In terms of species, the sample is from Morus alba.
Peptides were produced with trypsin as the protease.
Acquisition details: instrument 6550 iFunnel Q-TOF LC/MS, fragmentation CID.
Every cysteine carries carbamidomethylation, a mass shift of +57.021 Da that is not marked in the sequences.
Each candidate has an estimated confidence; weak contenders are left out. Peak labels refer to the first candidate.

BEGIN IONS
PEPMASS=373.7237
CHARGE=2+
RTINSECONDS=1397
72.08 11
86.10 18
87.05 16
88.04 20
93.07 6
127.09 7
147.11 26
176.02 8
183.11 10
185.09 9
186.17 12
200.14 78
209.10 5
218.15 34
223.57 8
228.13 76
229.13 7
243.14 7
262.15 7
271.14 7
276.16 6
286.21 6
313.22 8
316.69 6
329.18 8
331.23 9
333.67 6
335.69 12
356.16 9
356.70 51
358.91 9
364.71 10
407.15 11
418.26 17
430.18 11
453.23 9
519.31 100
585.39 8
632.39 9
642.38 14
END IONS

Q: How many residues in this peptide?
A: 7 residues in total.

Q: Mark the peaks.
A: y1 at 147.11, y2 at 218.15, y3 at 331.23, y4 at 418.26, y5 at 519.31, y6 at 632.39, b2 at 228.13, b3 at 329.18, y3-18 at 313.22, a2 at 200.14, precursor-18^2 at 364.71, immonium L/I at 86.10

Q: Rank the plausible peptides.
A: NITSLAK, probability 99%

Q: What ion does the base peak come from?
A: Assignment for m/z 519.31: y5, i.e. the last 5 residues (TSLAK), charge 1+.

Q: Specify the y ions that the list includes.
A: y1, y2, y3, y4, y5 and y6.

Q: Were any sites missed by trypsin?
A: No.

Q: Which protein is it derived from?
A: Eukaryotic translation initiation factor 3 subunit I (L484_004610, W9SJS4, Morus notabilis), residues 296 to 302.